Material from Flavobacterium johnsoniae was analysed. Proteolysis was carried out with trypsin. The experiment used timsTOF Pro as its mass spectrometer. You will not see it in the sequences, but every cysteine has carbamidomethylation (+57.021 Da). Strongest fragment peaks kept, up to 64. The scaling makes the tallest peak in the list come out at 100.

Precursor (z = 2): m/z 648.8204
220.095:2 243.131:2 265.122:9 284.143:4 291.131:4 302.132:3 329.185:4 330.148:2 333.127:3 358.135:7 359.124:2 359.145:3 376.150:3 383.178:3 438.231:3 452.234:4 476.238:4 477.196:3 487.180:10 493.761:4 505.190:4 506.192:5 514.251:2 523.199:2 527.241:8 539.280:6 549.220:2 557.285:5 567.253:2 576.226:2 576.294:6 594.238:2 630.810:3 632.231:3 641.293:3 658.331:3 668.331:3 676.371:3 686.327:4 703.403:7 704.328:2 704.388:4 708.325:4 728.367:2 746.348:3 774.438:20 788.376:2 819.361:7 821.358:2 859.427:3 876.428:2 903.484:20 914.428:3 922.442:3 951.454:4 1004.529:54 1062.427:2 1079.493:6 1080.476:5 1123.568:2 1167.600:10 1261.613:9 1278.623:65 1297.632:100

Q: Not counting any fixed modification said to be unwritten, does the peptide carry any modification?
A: No, none to report.

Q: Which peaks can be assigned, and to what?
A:
mz,ion
703.403,y6
774.438,y7 +A
903.484,y8 +E
452.234,y8^2
1004.529,y9 +T
1167.600,y10 +Y
523.199,b4
594.238,b5 +A
1079.493,b9
329.185,y3-18
557.285,y5-18
493.761,y9-18^2
376.150,b3-18
505.190,b4-18
576.226,b5-18
704.328,b6-18
819.361,b7-18
567.253,b10-17^2
265.122,a2

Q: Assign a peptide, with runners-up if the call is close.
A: EYTEAKDLEAK
How sure: near certain

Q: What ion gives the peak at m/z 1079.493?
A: m/z 1079.493 is due to b9, that is, the first 9 residues (EYTEAKDLE), charge 1+.

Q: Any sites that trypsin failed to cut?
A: Missed after K6; count 1.

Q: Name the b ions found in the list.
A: b4, b5 and b9.

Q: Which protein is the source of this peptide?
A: Periplasmic chaperone for outer membrane proteins Skp (SAMN05444388_108179, A0A1M5RKK8), residues 39 to 49 (other genes whose proteins hold it: 1).